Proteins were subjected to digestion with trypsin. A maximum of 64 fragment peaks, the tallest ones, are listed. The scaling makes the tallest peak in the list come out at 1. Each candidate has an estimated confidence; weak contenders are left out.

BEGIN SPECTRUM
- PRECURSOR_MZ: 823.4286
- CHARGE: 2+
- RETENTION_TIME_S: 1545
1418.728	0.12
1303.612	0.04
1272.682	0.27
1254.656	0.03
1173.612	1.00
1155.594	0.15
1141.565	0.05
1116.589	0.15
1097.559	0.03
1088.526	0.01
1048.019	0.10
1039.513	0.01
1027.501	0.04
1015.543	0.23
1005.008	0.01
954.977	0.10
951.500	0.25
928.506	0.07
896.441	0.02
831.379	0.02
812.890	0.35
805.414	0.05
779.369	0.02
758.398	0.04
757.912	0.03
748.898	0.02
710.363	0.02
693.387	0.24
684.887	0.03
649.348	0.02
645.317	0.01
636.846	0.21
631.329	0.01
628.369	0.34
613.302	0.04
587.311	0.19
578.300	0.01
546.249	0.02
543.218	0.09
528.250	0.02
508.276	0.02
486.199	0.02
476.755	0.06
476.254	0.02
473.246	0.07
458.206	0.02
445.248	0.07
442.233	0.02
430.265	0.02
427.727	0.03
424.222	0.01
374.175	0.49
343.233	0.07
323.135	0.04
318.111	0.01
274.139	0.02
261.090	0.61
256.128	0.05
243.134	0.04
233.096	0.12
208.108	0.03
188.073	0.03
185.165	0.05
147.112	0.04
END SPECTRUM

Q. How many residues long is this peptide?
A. 16 residues in total.

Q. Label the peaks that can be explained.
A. 1173.612 = y12, 261.090 = b2, 374.175 = b3, 628.369 = y6, 1272.682 = y13, 693.387 = y14²⁺, 1015.543 = y10, 636.846 = y13²⁺, 587.311 = y12²⁺, 1116.589 = y11, 1155.594 = y12-H2O, 233.096 = a2, 343.233 = y3, 473.246 = b4, 445.248 = a4, 928.506 = y9, 147.112 = y1, 1303.612 = b13, 243.134 = internal-EL, 613.302 = b6-H2O, 1254.656 = y13-H2O, 757.912 = y15²⁺, 430.265 = y4, 748.898 = y15-H2O²⁺, 508.276 = y10²⁺, 578.300 = y12-H2O²⁺

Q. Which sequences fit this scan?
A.
1) MELVGTSDGKPTSPVK (almost certain, 99%)

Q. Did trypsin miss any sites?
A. None were missed.